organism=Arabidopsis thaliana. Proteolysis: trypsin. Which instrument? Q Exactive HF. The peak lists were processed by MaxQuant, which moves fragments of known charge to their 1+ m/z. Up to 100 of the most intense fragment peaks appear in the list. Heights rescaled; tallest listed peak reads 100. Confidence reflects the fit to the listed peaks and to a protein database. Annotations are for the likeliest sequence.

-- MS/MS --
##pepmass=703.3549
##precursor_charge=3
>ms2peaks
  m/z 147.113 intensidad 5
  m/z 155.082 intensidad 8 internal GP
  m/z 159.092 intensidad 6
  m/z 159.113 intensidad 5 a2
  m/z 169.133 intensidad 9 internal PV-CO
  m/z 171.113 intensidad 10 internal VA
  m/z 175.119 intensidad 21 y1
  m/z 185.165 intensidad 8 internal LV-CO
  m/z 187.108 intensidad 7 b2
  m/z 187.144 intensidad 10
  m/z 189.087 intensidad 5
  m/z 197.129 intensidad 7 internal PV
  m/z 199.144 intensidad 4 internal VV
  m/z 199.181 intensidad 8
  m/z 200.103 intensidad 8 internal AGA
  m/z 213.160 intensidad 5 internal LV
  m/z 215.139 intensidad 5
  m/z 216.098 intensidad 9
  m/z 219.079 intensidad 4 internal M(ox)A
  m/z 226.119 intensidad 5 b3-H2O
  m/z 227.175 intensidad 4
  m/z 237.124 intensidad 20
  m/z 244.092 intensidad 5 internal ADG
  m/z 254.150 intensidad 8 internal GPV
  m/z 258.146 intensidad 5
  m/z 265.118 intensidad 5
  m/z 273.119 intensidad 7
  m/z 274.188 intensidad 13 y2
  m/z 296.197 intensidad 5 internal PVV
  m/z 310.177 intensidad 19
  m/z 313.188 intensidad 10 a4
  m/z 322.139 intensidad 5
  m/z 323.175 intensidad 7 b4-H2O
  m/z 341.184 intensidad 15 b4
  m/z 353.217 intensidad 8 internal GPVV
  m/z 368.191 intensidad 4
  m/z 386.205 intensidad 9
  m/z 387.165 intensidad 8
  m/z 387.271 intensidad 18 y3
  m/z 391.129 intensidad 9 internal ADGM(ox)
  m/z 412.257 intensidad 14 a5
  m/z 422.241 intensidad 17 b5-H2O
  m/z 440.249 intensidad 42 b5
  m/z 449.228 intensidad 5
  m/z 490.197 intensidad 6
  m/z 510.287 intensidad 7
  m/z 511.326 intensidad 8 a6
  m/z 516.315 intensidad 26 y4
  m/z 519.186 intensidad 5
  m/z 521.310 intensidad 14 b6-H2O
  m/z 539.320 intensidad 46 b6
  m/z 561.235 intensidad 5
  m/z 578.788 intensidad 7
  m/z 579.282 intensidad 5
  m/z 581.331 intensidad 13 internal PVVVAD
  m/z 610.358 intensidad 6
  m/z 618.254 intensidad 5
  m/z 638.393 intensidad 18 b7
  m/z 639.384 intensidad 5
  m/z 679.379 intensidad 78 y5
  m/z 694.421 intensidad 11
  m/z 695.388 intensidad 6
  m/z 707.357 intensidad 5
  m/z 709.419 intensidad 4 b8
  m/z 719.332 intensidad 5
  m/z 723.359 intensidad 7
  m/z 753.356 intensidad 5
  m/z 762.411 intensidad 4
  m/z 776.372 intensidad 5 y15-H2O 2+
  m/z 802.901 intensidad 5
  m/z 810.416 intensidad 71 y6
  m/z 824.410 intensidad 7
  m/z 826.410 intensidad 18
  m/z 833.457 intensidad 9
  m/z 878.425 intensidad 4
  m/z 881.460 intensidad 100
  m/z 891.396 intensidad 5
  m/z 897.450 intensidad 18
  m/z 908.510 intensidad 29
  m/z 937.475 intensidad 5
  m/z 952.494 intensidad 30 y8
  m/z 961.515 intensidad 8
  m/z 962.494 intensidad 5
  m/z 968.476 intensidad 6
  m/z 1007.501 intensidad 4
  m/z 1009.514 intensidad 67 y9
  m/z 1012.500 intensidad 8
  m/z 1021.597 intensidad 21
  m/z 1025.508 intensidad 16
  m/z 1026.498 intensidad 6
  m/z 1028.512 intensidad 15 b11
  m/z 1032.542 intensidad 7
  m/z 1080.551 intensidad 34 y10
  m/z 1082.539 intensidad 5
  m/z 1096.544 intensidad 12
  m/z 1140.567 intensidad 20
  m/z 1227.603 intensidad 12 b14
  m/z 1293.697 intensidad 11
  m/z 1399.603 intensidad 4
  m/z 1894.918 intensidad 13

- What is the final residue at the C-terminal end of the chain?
  The residue is arginine (R).

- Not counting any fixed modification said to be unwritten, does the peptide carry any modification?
  Yes. Present: oxidation on M11.

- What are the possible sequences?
  VSGPVVVADGM(ox)AGAAMYELVR - 95%

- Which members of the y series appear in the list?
  y1, y2, y3, y4, y5, y6, y8, y9 and y10.

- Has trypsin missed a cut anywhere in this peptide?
  No missed sites.